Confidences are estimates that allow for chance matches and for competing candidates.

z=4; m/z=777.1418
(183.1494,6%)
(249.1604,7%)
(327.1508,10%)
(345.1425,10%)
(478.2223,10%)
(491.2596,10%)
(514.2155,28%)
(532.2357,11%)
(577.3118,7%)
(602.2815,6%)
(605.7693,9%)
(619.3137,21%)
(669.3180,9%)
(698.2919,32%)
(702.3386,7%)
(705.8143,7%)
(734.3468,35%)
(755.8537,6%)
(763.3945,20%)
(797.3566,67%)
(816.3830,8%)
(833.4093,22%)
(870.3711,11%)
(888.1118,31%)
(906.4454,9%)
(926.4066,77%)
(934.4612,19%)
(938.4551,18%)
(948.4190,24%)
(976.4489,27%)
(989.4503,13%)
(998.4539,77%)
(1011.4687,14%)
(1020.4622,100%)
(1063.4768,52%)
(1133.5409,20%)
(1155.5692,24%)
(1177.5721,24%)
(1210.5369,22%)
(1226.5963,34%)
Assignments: 491.2596 (y4), 619.3137 (y5), 734.3468 (y6), 833.4093 (y7), 934.4612 (y8), 1020.4622 (y19²⁺), 1133.5409 (y21²⁺), 1226.5963 (y23²⁺), 345.1425 (b4), 602.2815 (y5-NH3), 816.3830 (y7-NH3), 1011.4687 (y19-H2O²⁺)
Proposed peptide: GTDAVPIVSLLPGATLQAVNSETVDQSTQR and a calcium ion in place of two protons (+37.947 Da), position not fixed by the fragments (low, 40%)
Measured neutral mass: 3104.538 Da

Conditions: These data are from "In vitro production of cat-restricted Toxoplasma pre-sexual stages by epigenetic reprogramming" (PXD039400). The study's record names Homo sapiens and Toxoplasma gondii RH. Cleavage enzyme: trypsin. Instrument | Q Exactive HF.